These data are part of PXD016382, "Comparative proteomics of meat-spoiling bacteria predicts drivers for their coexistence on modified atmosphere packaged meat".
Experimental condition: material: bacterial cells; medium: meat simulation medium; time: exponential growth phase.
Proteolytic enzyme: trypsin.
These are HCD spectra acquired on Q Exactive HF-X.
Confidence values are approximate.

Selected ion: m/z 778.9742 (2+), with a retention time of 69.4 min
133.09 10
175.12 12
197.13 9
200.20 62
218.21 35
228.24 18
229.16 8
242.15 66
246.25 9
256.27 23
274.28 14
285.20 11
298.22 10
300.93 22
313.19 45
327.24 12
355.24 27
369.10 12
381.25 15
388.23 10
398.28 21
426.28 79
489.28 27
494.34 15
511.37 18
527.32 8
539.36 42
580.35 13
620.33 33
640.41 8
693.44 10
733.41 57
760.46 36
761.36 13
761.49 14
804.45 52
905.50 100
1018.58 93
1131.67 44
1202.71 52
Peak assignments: 175.12 = y1; 242.15 = b3; 298.22 = int(ALI); 327.24 = a4; 355.24 = b4; 388.23 = y3; 398.28 = a5; 426.28 = b5; 489.28 = y4; 511.37 = a6; 539.36 = b6; 620.33 = y5; 733.41 = y6; 804.45 = y7; 905.50 = y8; 1018.58 = y9; 1131.67 = y10; 1202.71 = y11
Top hit: GALIAILTAIMTNVR (confident, 99%)
PTMs: none | Molecular formula: C69H125N19O19S | Mass error: +14.0 ppm | Bond coverage: 11 of 14 | Observed mass: 1555.934 Da